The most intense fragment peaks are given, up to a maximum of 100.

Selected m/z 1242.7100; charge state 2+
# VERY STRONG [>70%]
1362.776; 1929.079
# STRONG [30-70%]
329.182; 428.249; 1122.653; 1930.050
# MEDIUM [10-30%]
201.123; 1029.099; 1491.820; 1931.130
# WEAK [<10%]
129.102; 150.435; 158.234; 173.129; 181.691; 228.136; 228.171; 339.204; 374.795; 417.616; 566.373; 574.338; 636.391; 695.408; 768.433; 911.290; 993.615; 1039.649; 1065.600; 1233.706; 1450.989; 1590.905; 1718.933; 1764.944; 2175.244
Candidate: SLQVKPLQVEPPEPVVAVALGASR
Assignment confidence: 0.90
Theoretical neutral mass: 2483.4112 Da | Cleavages seen: 9 of 23 | Organism: Homo sapiens
Peaks accounted for:
173.13: a2
201.12: b2
228.14: int. QV
228.17: int. VK
329.18: b3
339.20: int. PLQ
428.25: b4
574.34: y6
993.62: b9
1029.10: y20^2+
1122.65: b10
1233.71: prec-H2O^2+
1362.78: y14
1491.82: y15
1590.91: y16
1718.93: y17
1929.08: y19

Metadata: The material is from Homo sapiens. Fragmented using HCD.